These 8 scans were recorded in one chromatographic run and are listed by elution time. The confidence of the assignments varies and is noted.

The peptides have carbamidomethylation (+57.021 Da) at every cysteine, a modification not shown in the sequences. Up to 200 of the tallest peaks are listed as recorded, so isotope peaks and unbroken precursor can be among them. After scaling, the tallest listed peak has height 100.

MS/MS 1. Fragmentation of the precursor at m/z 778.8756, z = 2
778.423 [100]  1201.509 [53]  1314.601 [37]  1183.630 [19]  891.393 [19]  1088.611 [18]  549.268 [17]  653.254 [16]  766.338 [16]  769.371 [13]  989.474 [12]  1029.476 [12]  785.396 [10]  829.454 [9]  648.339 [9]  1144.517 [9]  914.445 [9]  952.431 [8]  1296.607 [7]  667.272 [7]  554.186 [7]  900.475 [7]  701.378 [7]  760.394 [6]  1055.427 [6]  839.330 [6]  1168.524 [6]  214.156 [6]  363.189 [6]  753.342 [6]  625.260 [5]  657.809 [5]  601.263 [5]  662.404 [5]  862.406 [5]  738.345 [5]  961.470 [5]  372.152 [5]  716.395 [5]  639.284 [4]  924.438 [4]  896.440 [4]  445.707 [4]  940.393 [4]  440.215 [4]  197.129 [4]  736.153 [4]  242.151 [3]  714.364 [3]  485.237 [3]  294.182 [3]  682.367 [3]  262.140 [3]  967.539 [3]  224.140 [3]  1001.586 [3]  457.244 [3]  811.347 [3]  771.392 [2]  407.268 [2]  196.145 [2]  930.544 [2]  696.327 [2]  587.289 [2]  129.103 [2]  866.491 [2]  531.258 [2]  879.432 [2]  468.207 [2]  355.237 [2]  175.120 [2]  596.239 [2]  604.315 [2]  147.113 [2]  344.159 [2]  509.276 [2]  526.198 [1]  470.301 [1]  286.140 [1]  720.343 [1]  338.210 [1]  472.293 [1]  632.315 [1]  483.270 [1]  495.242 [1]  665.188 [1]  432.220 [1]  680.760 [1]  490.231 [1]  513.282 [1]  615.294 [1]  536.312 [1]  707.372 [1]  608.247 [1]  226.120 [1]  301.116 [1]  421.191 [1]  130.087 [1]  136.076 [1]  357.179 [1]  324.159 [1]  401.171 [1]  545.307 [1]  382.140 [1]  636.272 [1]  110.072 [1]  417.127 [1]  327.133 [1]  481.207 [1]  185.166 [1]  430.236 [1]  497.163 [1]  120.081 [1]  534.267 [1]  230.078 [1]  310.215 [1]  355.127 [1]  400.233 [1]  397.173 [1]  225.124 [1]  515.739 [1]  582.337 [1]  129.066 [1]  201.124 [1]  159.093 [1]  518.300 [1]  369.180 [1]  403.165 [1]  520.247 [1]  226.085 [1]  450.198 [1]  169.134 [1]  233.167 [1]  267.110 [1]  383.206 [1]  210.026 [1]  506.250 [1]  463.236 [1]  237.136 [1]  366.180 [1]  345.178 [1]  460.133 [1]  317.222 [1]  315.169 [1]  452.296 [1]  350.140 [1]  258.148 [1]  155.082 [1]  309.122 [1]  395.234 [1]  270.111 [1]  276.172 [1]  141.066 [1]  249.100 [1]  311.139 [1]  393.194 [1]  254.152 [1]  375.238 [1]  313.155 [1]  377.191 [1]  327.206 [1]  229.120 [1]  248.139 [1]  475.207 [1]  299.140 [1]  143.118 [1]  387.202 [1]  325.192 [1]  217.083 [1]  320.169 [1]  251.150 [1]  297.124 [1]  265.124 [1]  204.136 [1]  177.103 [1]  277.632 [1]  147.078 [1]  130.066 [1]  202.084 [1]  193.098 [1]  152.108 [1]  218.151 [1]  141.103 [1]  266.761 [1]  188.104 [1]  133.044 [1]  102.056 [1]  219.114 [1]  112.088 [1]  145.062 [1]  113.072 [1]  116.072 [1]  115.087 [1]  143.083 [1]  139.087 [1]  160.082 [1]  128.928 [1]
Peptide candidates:
* QLIGDDEHVWTDK selected as M+1 (very high)
Elemental formula: C68H102N18O24; Bonds covered: 10 of 12
Annotation: y1 = 147.113 | y2 = 262.140 | y3 = 363.189 | y4 = 549.268 | y5 = 648.339 | y6 = 785.396 | y7 = 914.445 | y8 = 1029.476 | y10 = 1201.509 | y10 2+ = 601.263 | y11 = 1314.601 | y11 2+ = 657.809 | b2 = 242.151 | b3 = 355.237 | y1-H2O = 129.103 | y1-NH3 = 130.087 | y3-H2O = 345.178 | y4-H2O = 531.258 | b2-H2O = 224.140 | b2-NH3 = 225.124 | b3-NH3 = 338.210 | b4-NH3 = 395.234 | b5-H2O = 509.276 | b7-H2O = 753.342 | b8-NH3 = 891.393 | b8-H2O 2+ = 445.707 | b9-H2O = 989.474 | b9-H2O 2+ = 495.242 | a2 = 214.156 | parent-H2O 2+ = 769.371 | int TD = 217.083 | int HV = 237.136 | int EH-H2O = 249.100 | int EH = 267.110 | int IGD = 286.140 | int EHV = 366.180 | int DEH = 382.140 | int VWT = 387.202 | int IGDD = 401.171 | int WTD = 403.165 | int GDDE = 417.127 | int DEHV = 481.207 | int DDEH = 497.163 | imm(E) = 102.056 | imm(H) = 110.072 | imm(W) = 159.093

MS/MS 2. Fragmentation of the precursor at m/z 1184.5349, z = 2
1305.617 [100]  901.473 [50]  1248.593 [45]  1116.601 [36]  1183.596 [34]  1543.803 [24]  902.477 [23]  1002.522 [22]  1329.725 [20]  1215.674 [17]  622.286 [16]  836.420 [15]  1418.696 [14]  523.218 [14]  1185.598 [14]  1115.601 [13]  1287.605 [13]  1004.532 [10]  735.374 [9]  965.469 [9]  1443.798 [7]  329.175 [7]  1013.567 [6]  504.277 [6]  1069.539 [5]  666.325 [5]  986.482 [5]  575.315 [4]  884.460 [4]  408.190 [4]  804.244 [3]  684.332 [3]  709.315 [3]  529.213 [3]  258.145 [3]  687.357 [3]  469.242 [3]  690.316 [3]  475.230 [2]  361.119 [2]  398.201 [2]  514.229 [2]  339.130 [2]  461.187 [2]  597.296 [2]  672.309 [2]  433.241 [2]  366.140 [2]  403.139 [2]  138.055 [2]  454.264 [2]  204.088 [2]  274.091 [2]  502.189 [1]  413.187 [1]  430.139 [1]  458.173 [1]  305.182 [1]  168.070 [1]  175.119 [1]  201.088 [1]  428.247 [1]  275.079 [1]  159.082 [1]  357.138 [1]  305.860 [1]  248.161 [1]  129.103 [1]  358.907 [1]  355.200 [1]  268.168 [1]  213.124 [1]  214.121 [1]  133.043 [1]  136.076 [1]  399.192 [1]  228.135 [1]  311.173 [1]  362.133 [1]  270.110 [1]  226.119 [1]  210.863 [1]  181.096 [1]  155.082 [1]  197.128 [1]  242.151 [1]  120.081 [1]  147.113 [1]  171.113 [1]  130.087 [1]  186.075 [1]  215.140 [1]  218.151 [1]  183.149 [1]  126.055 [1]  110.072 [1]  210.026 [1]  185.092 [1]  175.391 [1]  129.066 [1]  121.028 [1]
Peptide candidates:
* AECSVNCQLGPWETIVDCTK selected as M+1 (high)
Elemental formula: C98H155N27O35S3; Bonds covered: 13 of 19; Organism: Toxoplasma gondii
Annotation: y1 = 147.113 | y2 = 248.161 | y3 = 408.190 | y4 = 523.218 | y5 = 622.286 | y6 = 735.374 | y7 = 836.420 | y8 = 965.469 | y10 = 1248.593 | y11 = 1305.617 | y12 = 1418.696 | b2 = 201.088 | b3 = 361.119 | y1-H2O = 129.103 | y1-NH3 = 130.087 | y11-H2O = 1287.605 | b4-H2O = 430.139 | b5-H2O = 529.213 | int GP = 155.082 | int LG = 171.113 | int TI-H2O = 197.128 | int VN = 214.121 | int TI = 215.140 | int QL = 242.151 | int LGP = 268.168 | int NC = 275.079 | int NCQ = 403.139 | int PWET = 514.229 | imm(C(cam)) = 133.043

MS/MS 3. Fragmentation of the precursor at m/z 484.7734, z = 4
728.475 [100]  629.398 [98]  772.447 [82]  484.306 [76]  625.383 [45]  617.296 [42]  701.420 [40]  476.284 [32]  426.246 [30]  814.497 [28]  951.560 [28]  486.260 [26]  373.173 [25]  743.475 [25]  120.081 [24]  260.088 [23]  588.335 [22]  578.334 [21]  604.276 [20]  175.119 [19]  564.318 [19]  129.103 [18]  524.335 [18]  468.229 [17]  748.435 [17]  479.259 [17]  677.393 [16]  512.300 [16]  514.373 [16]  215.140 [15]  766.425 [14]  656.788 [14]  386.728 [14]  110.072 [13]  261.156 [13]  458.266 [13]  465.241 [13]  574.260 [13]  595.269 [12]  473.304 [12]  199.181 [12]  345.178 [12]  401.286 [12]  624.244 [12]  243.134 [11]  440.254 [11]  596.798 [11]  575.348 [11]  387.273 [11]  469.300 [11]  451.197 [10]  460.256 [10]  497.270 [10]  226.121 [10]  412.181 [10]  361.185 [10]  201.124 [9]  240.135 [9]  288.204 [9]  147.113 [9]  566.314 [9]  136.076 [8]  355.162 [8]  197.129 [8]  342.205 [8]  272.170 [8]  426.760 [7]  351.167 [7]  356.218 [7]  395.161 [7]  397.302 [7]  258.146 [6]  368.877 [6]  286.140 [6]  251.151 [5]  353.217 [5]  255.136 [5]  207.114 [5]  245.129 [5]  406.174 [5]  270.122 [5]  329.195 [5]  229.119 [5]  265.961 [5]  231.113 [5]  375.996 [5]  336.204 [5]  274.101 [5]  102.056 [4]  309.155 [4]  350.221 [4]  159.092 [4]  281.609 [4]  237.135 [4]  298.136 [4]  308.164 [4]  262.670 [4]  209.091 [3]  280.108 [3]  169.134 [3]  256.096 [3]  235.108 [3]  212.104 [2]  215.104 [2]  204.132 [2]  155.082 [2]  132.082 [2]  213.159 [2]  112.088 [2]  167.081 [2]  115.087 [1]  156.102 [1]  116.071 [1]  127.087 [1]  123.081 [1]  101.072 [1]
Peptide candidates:
* QKNNETAVVHLLDVLNK selected as M+1 (low)
* Q[Deamidated]KNNETAVVHLLDVLNK (very low)
* QKN[Deamidated]NETAVVHLLDVLNK (very low)
Either deamidation, or the instrument picked a heavier isotope.
Annotation, assuming the first: y1 = 147.113 | y2 = 261.156 | y4 = 473.304 | y5 = 588.335 | y6 = 701.420 | y7 = 814.497 | y8 = 951.560 | y8 2+ = 476.284 | y10 2+ = 575.348 | y1-H2O = 129.103 | y6-H2O 2+ = 342.205 | b2-NH3 = 240.135 | b4-NH3 = 468.229 | a1 = 101.072 | imm(E) = 102.056 | imm(H) = 110.072

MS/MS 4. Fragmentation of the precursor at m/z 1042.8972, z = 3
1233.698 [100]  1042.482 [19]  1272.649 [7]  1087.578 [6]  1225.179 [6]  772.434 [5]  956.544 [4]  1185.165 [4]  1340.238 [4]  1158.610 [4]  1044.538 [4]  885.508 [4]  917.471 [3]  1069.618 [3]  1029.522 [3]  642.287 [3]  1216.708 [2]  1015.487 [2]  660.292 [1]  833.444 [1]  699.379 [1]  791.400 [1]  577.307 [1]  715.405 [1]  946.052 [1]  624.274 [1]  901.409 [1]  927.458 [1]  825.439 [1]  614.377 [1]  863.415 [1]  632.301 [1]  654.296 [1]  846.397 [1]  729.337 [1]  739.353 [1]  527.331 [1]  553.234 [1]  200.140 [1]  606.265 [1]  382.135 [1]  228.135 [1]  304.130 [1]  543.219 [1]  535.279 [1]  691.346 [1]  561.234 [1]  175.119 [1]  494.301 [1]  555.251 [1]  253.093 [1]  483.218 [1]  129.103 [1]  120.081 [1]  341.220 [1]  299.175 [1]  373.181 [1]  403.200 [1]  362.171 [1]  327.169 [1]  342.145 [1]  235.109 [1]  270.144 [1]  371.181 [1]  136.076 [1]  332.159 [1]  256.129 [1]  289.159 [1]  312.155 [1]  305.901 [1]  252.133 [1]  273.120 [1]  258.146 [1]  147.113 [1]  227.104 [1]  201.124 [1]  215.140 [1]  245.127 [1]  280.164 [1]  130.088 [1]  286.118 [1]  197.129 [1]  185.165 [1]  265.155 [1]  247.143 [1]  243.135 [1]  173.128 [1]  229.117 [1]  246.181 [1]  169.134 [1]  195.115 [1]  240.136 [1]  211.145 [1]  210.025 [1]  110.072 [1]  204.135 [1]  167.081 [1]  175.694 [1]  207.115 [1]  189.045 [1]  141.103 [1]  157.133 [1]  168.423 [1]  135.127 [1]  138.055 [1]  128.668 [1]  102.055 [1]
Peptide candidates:
* GSGASSGGVPPPERPPPPSVVFLALGTSPAALR selected as M+1 (high)
Elemental formula: C140H225N39O42; Bonds covered: 12 of 32; Organism: Toxoplasma gondii
Annotation: y1 = 175.119 | y5 = 527.331 | y7 = 715.405 | y8 = 772.434 | y9 = 885.508 | y10 = 956.544 | y11 = 1069.618 | y12 = 1216.708 | y23 2+ = 1185.165 | y24 2+ = 1233.698 | y27 2+ = 1340.238 | b4 = 273.120 | b9 = 660.292 | y6-NH3 2+ = 299.175 | y24-NH3 2+ = 1225.179 | b5-H2O = 342.145 | b8-H2O = 543.219 | b9-H2O = 642.287 | int VP-CO = 169.134 | int VP = 197.129 | int VF = 247.143 | int SPA = 256.129 | int PPPER = 577.307 | imm(E) = 102.055 | imm(F) = 120.081

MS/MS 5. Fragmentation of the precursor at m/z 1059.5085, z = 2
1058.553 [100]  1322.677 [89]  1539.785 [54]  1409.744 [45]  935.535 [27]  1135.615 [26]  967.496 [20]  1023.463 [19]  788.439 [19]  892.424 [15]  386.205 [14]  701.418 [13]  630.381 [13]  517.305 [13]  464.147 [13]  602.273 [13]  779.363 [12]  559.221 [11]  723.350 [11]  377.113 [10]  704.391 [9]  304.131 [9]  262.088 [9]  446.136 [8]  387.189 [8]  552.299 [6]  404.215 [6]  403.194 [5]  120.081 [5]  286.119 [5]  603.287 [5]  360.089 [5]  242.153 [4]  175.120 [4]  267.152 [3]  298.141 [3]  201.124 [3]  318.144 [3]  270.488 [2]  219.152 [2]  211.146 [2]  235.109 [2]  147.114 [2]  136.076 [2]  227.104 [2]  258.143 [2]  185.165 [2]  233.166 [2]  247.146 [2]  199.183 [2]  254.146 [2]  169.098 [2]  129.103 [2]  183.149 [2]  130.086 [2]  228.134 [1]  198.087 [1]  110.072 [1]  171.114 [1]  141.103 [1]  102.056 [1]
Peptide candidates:
* M[Oxidation]NDSLMSADSLFSALIQEK selected as M+2 (very high)
Elemental formula: C89H146N22O33S2; Bonds covered: 12 of 18; Organism: Toxoplasma gondii
Annotation: y1 = 147.114 | y3 = 404.215 | y4 = 517.305 | y5 = 630.381 | y6 = 701.418 | y7 = 788.439 | y8 = 935.535 | y10 = 1135.615 | y14 = 1539.785 | b2 = 262.088 | b3 = 377.113 | b4 = 464.147 | y1-H2O = 129.103 | y1-NH3 = 130.086 | y2-H2O = 258.143 | y3-H2O = 386.205 | y3-NH3 = 387.189 | b2-CH4SO = 198.087 | b3-NH3 = 360.089 | b4-H2O = 446.136 | b5-H2O = 559.221 | int SL = 201.124 | int FS = 235.109 | int IQ = 242.153 | imm(E) = 102.056 | imm(F) = 120.081

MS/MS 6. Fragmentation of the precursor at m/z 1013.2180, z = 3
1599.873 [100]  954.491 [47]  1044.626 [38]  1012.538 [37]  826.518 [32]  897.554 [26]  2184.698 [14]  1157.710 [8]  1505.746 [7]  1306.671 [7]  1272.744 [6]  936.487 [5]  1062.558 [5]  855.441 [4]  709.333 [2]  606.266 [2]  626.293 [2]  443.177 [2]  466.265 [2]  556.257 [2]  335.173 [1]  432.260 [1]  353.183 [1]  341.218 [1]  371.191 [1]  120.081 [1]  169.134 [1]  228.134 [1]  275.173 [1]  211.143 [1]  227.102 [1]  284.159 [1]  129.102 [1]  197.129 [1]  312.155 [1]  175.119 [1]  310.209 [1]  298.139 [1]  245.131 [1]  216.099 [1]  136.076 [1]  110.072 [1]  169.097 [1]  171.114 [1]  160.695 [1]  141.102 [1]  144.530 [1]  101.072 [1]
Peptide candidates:
* KPAEEAQTVPVSSLPETDLFAPLALVASR selected as M+1 (high)
Elemental formula: C136H222N34O44; Bonds covered: 9 of 28; Organism: Toxoplasma gondii
Annotation: y1 = 175.119 | y4 = 432.260 | y8 = 826.518 | y9 = 897.554 | y10 = 1044.626 | y11 = 1157.710 | y12 = 1272.744 | y15 = 1599.873 | b9 = 954.491 | b9-H2O = 936.487 | b13-H2O = 1306.671 | int PA-CO = 141.102 | int PA = 169.097 | int VP-CO = 169.134 | int VA = 171.114 | int VP = 197.129 | int LP = 211.143 | int PE = 227.102 | int PAE = 298.139 | int PETD = 443.177 | imm(Q) = 101.072 | imm(F) = 120.081

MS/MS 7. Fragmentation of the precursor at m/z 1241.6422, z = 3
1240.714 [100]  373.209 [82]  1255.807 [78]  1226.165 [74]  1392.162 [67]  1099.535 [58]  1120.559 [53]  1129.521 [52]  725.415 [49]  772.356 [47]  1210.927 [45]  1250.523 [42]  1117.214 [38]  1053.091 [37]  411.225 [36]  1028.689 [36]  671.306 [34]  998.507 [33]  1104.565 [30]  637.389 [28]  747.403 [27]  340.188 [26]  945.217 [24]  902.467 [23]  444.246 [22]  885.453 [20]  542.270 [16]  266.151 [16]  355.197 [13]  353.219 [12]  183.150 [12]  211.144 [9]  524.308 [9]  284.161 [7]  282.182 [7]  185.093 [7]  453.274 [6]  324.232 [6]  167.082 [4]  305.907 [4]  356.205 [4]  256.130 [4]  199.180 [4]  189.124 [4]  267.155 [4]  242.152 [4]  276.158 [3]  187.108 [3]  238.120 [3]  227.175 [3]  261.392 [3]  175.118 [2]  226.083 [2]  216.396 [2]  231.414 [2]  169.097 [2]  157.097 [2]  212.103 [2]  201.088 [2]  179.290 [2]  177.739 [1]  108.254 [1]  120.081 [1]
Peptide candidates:
* LLPLEAMETPEFLQLQNEISSHLSTGQPTAAPSVA selected as M+3 (low)
Annotation: y2 = 189.124 | y3 = 276.158 | y4 = 373.209 | y5 = 444.246 | b2 = 227.175 | b3 = 324.232 | b6 = 637.389 | b9 = 998.507 | y4-H2O = 355.197 | a2 = 199.180 | imm(F) = 120.081

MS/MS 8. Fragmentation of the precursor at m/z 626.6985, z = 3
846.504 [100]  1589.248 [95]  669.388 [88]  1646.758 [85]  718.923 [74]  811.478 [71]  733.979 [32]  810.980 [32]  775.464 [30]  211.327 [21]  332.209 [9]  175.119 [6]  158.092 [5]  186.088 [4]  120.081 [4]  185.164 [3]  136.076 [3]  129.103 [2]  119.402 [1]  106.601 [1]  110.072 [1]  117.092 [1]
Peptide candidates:
* NAAALVAGLSVVFYGLRR selected as M+1 (high)
Elemental formula: C86H141N25O22; Bonds covered: 6 of 17
Annotation: y1 = 175.119 | y12 2+ = 669.388 | y13 2+ = 718.923 | y14 2+ = 775.464 | y15 2+ = 810.980 | y16 2+ = 846.504 | b2 = 186.088 | a2 = 158.092 | imm(F) = 120.081 | imm(Y) = 136.076 | y15 2+ isotope = 811.478

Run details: The study's record names Homo sapiens and Toxoplasma gondii RH. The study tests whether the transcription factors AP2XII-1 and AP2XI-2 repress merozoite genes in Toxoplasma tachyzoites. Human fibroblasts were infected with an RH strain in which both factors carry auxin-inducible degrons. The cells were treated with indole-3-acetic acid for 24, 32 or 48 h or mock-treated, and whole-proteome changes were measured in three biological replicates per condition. Digest: trypsin. Source instrument: Q Exactive HF.